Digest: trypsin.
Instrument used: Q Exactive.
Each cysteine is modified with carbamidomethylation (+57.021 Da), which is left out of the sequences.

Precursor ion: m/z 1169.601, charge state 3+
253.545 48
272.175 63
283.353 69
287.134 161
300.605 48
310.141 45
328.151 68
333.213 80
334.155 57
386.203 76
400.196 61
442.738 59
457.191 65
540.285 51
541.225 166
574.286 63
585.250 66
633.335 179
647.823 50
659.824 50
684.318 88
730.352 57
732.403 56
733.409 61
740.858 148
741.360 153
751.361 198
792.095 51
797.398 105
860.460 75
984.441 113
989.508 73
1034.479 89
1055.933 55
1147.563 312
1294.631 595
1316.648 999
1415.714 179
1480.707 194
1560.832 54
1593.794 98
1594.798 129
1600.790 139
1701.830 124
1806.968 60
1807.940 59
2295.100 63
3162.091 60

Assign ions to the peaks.
287.13 = int. TGQ | 310.14 = int. PTE-H2O | 328.15 = int. PTE | 333.21 = y3 | 334.16 = int. FW | 386.20 = int. VTGQ | 400.20 = int. VNW | 457.19 = int. PTEE | 541.23 = b6 | 585.25 = int. PTEEQ | 633.34 = y5 | 684.32 = int. PTEEQV | 730.35 = int. PEGLFW | 732.40 = y6 | 751.36 = b8 | 860.46 = y7 | 989.51 = y8 | 1034.48 = b11 | 1147.56 = b12 | 1294.63 = b13 | 1316.65 = y11 | 1415.71 = y12 | 1480.71 = b14 | 1593.79 = b15 | 1594.80 = b15 13C | 1600.79 = y14 | 1701.83 = y15

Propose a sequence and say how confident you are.
APGGEEPLPEGLFWLLVTGQVPTEEQVNWVSK (prob. 0.95)